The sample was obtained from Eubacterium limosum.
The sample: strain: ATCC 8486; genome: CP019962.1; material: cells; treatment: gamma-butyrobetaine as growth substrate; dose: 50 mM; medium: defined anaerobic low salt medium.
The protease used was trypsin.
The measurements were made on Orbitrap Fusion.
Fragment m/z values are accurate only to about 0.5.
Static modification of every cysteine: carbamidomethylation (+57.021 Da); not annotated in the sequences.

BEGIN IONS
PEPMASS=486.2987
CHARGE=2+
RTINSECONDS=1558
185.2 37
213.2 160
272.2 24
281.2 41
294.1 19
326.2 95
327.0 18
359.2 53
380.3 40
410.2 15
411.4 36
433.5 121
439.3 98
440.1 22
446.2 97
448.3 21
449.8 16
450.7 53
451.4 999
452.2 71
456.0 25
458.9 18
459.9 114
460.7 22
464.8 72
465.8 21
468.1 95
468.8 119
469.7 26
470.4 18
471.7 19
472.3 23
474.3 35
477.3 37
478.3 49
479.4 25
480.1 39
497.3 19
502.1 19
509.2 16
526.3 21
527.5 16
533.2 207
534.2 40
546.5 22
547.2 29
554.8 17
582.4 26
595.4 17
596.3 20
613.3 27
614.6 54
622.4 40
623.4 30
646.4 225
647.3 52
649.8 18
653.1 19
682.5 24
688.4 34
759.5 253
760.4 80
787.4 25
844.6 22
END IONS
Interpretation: VLIISSSPR (confident)
Molecular formula: C43H78N12O13
Matched intensity: 37%
Bonds covered: 6 of 8
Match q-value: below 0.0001
Order not shown by the fragments: V1-L2, P8-R9
Peak annotations: 759.5 y7; 646.4 y6; 533.2 y5; 213.2 b2; 439.3 b4; 446.2 y4; 326.2 b3; 760.4 y7 M+1; 359.2 y3; 647.3 y6 M+1; 380.3 y7++; 534.2 y5 M+1; 185.2 a2; 613.3 b6; 272.2 y2; 440.1 b4 M+1; 526.3 b5; 595.4 b6-H2O